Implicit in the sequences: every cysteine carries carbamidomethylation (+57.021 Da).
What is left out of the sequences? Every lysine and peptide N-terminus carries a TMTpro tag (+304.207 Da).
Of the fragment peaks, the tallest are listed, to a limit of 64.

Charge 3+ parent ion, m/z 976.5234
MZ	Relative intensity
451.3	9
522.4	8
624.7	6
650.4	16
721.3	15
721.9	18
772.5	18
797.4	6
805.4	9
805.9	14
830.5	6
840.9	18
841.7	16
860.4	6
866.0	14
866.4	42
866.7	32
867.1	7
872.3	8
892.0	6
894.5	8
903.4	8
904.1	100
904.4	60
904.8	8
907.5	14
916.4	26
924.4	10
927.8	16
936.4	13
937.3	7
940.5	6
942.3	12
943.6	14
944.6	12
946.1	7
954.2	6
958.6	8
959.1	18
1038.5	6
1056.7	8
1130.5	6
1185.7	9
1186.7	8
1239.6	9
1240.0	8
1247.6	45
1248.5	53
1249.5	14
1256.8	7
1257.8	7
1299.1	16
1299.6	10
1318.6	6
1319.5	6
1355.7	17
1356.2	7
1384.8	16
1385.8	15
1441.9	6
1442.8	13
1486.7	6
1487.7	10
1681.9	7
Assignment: LLLADLLEAQGPAAPTLCEGWQTR, probable, 90%
Modifications: only the fixed ones | Monoisotopic mass: 2926.5547 Da | Mass error: -2.2 ppm | Protein: Uncharacterized protein (KY5_2021, A0A291Q5P7) | Residues: 10-33 | Protein's organism: Streptomyces formicae | Stretches of unproven order: L1-D5, P12-A13, P15-L17, C18-R24
Peak annotations: 936.4 -> y7, 1247.6 -> y10, 1318.6 -> y11, 1486.7 -> y13, 772.5 -> y14 2+, 872.3 -> y16 2+, 830.5 -> b5, 943.6 -> b6, 1056.7 -> b7, 1185.7 -> b8, 1256.8 -> b9, 1384.8 -> b10, 1441.9 -> b11, 805.9 -> b13 2+, 840.9 -> b14 2+, 937.3 -> y7 13C, 1186.7 -> b8 13C, 1257.8 -> b9 13C, 1319.5 -> y11 13C, 1385.8 -> b10 13C

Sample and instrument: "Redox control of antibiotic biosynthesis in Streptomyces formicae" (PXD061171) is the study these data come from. Sampled organism(s): Streptomyces formicae. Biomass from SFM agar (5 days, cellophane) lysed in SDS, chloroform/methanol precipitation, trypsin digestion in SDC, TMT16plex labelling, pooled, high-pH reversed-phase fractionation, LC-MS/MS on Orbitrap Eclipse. Sample conditions: material: whole-cell biomass; medium: SFM agar; time: 5 days growth. Cleavage enzyme: trypsin. Precursors were fragmented using CID; instrument: Orbitrap Eclipse. Fragment tolerance: 0.5 m/z.